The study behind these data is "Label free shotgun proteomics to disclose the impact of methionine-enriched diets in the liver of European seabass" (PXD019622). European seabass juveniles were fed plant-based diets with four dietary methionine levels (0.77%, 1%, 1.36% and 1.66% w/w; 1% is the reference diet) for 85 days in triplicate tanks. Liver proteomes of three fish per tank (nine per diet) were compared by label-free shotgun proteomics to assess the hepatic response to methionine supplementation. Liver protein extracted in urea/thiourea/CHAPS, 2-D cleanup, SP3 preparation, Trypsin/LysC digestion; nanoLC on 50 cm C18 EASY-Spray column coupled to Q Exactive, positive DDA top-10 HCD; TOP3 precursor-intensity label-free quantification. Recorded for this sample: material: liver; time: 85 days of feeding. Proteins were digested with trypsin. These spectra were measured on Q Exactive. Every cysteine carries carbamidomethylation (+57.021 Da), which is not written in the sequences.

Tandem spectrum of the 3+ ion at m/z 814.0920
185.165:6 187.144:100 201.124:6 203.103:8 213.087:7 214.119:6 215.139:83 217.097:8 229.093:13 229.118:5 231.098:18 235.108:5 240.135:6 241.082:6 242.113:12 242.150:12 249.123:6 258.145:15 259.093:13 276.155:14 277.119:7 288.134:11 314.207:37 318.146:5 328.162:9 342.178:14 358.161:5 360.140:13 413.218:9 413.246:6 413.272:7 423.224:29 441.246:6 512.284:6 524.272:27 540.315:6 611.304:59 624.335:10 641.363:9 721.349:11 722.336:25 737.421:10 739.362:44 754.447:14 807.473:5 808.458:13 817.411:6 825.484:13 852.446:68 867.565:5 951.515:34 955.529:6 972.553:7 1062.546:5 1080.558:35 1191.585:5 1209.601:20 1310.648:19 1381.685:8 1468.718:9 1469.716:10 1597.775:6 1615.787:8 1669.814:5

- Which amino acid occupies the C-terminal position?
  Lysine, written K.

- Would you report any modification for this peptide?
  No, there is none to report.

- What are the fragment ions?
  y2 +EK = 276.155; y3 +F = 423.224; y4 +T = 524.272; y5 +S = 611.304; y6 +Q = 739.362; y7 +L = 852.446; y8 +V = 951.515; y9 +E = 1080.558; y10 +E = 1209.601; y11 +T = 1310.648; y12 +A = 1381.685; y13 +S = 1468.718; y14 +F = 1615.787; b2 +TL = 215.139; b3 +V = 314.207; b4 +V = 413.272; b6 +NN = 641.363; b7 +L = 754.447; b8 +A = 825.484; b9 +F = 972.553; y2-H2O = 258.145; y6-H2O = 721.349; y6-NH3 = 722.336; y9-H2O = 1062.546; y10-H2O = 1191.585; y14-H2O = 1597.775; b6-NH3 = 624.335; b7-NH3 = 737.421; b8-H2O = 807.473; b8-NH3 = 808.458; b9-NH3 = 955.529; a2 = 187.144; internal-EV-CO = 201.124; internal-TE-CO = 203.103; internal-TE-H2O = 213.087; internal-VN = 214.119; internal-FS-H2O = 217.097; internal-NN = 229.093; internal-EV = 229.118; internal-TE = 231.098; internal-FS = 235.108; internal-EE-H2O = 241.082; internal-LQ = 242.150; internal-TF = 249.123; internal-EE = 259.093; internal-FE = 277.119; internal-VNN = 328.162; internal-NNL = 342.178; internal-EEV = 358.161; internal-TEE = 360.140; internal-NNLA = 413.218; internal-VNNL = 441.246; y13 13C = 1469.716

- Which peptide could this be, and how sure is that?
  TLVVNNLAFSATEEVLQSTFEK
Posterior probability: 0.99

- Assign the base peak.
  That's a2 at m/z 187.144, in other words the first 2 residues (TL), charge 1+, minus CO.

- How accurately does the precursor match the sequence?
  From the calculated m/z, 814.0917, an error of +0.3 ppm follows.